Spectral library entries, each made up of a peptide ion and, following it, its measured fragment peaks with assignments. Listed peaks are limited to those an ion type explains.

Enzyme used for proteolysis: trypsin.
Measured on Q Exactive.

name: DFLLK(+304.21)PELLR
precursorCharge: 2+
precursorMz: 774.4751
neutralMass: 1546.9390
m_z: [112.09, 158.09, 175.12, 227.10, 235.11, 263.10, 271.18, 288.20, 305.21, 340.19, 376.19, 401.29, 453.27, 489.27, 586.89, 610.36, 627.38, 643.43, 716.96, 717.46, 893.57, 921.56, 1059.69, 1285.84]
y: [3, 6, 60, 13, 47, 54, 4, 5, 15, 13, 14, 19, 5, 3, 14, 14, 100, 12, 14, 19, 4, 11, 16, 4]
ion: ["imm(R-NH3)", "y1-NH3+", "y1+", "internal PE", "a2+", "b2+", "y2-NH3+", "y2+", "whole tag", "internal PEL", "b3+", "y3+", "internal PELL", "b4+", "y7++", "y5-NH3+", "y5+", "y8++", "y9++", "y9++ M+1", "a5+", "b5+", "y6+", "y8+"]
How sure: 99%

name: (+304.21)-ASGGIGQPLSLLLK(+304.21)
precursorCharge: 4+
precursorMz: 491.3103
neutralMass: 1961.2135
m_z: [101.07, 296.20, 305.21, 314.21, 376.25, 445.27, 451.31, 463.27, 520.30, 547.36, 549.32, 564.40, 577.32, 662.41, 677.48, 690.40, 747.42, 847.49, 875.48, 877.61]
y: [4, 3, 16, 4, 29, 7, 100, 3, 9, 3, 3, 44, 74, 7, 9, 23, 9, 6, 43, 3]
ion: ["imm(Q)", "internal LSL-H2O", "whole tag", "internal LSL", "b1+", "b2-H2O+", "y1+", "b2+", "b3+", "y2-NH3+", "a4+", "y2+", "b4+", "a5+", "y3+", "b5+", "b6+", "a7+", "b7+", "y5+"]
How sure: 99%

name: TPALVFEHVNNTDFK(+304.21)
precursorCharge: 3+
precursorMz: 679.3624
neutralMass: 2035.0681
m_z: [110.07, 141.10, 157.13, 169.10, 171.11, 181.10, 185.13, 198.09, 199.11, 209.14, 213.16, 216.10, 229.09, 237.13, 249.09, 252.13, 267.11, 270.14, 282.18, 305.21, 355.23, 381.25, 383.23, 414.18, 451.31, 513.24, 598.38, 631.32, 639.84, 713.41, 769.37, 777.89, 814.45, 911.47, 919.48, 928.50, 1025.52, 1042.55, 1141.62]
y: [100, 40, 14, 61, 59, 4, 15, 6, 73, 8, 4, 5, 4, 5, 11, 6, 23, 71, 31, 7, 14, 5, 13, 24, 53, 19, 42, 4, 6, 22, 5, 5, 5, 6, 5, 5, 5, 33, 11]
ion: ["imm(H)", "internal PA-CO", "internal AL-CO", "internal PA", "a2+", "b2-H2O+", "internal AL", "internal NT-H2O", "b2+", "internal HV-CO", "internal LV", "internal NT", "internal NN", "internal HV", "internal EH-H2O", "b3-H2O+", "internal EH", "b3+", "internal PAL", "whole tag", "a4+", "internal PALV", "b4+", "internal FEH", "y1+", "internal VFEH", "y2+", "y8-NH3++", "y8++", "y3+", "y10-NH3++", "y10++", "y4+", "y5-NH3+", "y13++", "y5+", "y6-NH3+", "y6+", "y7+"]
How sure: 99%

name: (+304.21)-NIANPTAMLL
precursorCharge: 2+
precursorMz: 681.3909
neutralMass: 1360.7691
m_z: [104.05, 186.09, 203.08, 217.14, 245.13, 245.19, 252.13, 270.14, 419.25, 504.34, 532.34, 603.37, 717.42, 897.50, 915.51, 968.53, 986.55, 1117.58]
y: [24, 3, 4, 15, 8, 11, 15, 3, 37, 10, 31, 42, 100, 10, 4, 4, 21, 10]
ion: ["imm(M)", "internal AN", "internal AM", "internal ML-CO", "internal ML", "y2+", "internal PTA-H2O", "internal PTA", "b1+", "a2+", "b2+", "b3+", "b4+", "b6-H2O+", "b6+", "b7-H2O+", "b7+", "b8+"]
How sure: 99%

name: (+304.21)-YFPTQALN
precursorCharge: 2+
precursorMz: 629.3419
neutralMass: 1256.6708
m_z: [101.07, 133.06, 157.13, 172.11, 181.10, 185.13, 199.11, 200.10, 229.12, 246.14, 305.21, 309.15, 327.16, 440.28, 468.27, 587.35, 615.34, 795.43, 813.44, 941.49, 1012.53]
y: [20, 56, 8, 3, 20, 3, 7, 3, 7, 11, 8, 18, 14, 13, 83, 21, 100, 16, 8, 12, 15]
ion: ["imm(Q)", "y1+", "internal AL-CO", "internal QA-CO", "internal PT-H2O", "internal AL", "internal PT", "internal QA", "y2-NH3+", "y2+", "whole tag", "internal PTQ-H2O", "internal PTQ", "a1+", "b1+", "a2+", "b2+", "b4-H2O+", "b4+", "b5+", "b6+"]
How sure: 99%